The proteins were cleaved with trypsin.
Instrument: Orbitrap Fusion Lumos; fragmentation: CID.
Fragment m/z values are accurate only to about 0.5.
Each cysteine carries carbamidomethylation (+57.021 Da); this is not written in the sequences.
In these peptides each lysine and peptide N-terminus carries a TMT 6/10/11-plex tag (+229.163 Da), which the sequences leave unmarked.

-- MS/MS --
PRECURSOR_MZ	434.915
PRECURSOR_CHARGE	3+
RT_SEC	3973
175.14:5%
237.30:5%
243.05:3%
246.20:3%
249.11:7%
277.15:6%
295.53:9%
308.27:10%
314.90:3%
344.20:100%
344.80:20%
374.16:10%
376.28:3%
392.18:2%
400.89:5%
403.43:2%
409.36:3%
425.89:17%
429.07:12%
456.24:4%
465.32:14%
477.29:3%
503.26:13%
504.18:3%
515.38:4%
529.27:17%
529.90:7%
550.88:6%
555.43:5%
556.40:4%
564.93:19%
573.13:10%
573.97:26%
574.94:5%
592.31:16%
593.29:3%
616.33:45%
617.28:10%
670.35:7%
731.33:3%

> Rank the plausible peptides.
#1 SRVDIEQAR, 99%

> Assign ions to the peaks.
175.14 is y1 | 237.30 is b2^2 | 246.20 is y2 | 344.20 is b4^2 | 374.16 is y3 | 400.89 is b5^2 | 429.07 is p-H2O^3 | 465.32 is b6^2 | 503.26 is y4 | 504.18 is y4 isotope | 529.27 is b7^2 | 555.43 is b3-NH3 | 564.93 is b8^2 | 616.33 is y5 | 617.28 is y5 isotope | 731.33 is y6

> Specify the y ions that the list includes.
y1, y2, y3, y4, y5 and y6.